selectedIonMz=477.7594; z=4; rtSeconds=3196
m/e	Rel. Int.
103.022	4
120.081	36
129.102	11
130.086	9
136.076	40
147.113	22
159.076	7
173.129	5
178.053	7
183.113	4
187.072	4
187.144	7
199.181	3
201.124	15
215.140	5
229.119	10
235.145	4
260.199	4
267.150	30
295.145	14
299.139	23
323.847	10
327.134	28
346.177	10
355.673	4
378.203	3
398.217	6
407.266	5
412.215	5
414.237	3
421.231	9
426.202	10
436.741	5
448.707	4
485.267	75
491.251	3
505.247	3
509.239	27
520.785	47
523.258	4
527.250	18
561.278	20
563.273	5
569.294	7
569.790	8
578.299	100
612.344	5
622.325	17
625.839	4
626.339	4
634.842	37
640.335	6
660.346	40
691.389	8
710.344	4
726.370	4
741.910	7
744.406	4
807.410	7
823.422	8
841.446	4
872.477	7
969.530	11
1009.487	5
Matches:
#1 YYVTIIDAPGHRDFIK (prob. 99%)
Elemental formula: C90H134N22O24; Intensity explained: 75%; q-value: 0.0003
Peak identities: 147.113 is y1+, 260.199 is y2+, 407.266 is y3+, 872.477 is y7+, 436.741 is y7++, 969.530 is y8+, 485.267 is y8++, 323.847 is y8+++, 520.785 is y9++, 578.299 is y10++, 634.842 is y11++, 691.389 is y12++, 741.910 is y13++, 327.134 is b2+, 426.202 is b3+, 527.250 is b4+, 640.335 is b5+, 129.102 is y1-H2O+, 130.086 is y1-NH3+, 569.294 is y10-H2O++, 569.790 is y10-NH3++, 625.839 is y11-H2O++, 509.239 is b4-H2O+, 622.325 is b5-H2O+, 299.139 is a2+, 612.344 is a5+, 159.076 is internal DA-CO, 173.129 is internal VT-CO, 183.113 is internal VT-H2O, 187.072 is internal DA, 187.144 is internal TI-CO, 201.124 is internal VT, 215.140 is internal TI, 229.119 is internal ID, 563.273 is internal PGHRD, 120.081 is imm F, 136.076 is imm Y, 626.339 is y11-H2O++ isotope

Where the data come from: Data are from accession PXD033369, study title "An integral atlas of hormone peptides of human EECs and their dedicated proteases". The sample was obtained from Homo sapiens. Experimental condition: genotype: CPE knockout. The protease here was trypsin. MS instrument: Orbitrap Exploris 480.